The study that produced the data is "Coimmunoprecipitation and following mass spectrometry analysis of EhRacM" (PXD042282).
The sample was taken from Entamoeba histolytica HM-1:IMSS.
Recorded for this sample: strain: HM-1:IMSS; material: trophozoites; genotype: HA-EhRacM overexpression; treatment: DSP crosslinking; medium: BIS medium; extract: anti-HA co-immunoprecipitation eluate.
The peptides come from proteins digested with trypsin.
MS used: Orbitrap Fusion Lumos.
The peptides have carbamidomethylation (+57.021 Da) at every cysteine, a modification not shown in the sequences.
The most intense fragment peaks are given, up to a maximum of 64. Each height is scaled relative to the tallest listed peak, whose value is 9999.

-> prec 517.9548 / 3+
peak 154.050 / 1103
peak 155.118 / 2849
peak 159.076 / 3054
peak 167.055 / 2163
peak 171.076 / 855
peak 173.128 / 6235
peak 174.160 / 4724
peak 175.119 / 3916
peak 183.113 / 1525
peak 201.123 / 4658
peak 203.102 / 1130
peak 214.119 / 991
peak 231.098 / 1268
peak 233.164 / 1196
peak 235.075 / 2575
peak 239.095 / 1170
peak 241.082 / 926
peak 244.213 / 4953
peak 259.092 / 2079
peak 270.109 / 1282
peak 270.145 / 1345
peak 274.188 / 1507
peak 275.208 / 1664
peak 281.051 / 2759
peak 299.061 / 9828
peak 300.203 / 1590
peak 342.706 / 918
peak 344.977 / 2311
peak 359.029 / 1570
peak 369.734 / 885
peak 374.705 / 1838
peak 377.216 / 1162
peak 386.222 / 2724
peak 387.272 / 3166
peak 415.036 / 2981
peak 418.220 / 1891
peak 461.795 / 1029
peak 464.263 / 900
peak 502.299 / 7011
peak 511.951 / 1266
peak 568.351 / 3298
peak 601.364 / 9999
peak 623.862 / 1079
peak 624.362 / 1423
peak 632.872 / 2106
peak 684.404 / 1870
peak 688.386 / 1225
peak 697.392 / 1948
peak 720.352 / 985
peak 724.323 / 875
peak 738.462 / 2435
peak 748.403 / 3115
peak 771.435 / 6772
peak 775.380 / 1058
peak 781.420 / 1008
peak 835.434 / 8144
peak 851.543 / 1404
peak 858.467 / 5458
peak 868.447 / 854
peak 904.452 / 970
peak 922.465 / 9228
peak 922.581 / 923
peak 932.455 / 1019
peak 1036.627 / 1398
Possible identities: {"GTEEVNALHNVLKK": "confident"}
Mods: none | Chemical formula: C67H114N20O22 | Theoretical neutral mass: 1550.8417 Da | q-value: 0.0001 | Species: Entamoeba histolytica | Precursor neutral mass: 1550.843 Da
Annotated peaks: y2 = 275.208, y6 = 738.462, y6++ = 369.734, y7 = 851.543, y8 = 922.581, y8++ = 461.795, y9 = 1036.627, y10++ = 568.351, y11++ = 632.872, y12++ = 697.392, b2 = 159.076, y11-H2O++ = 623.862, y11-NH3++ = 624.362, y12-H2O++ = 688.386, b3-H2O = 270.109, parent-H2O+++ = 511.951
Likely interfering peptide: LSSM(+15.99)VDLVR (2+, m/z 518.28): y1 = 175.119, b2 = 201.123, y2 = 274.188, y3 = 387.272, y4 = 502.299, y5 = 601.364, y6 = 748.403, y7 = 835.434, y8 = 922.465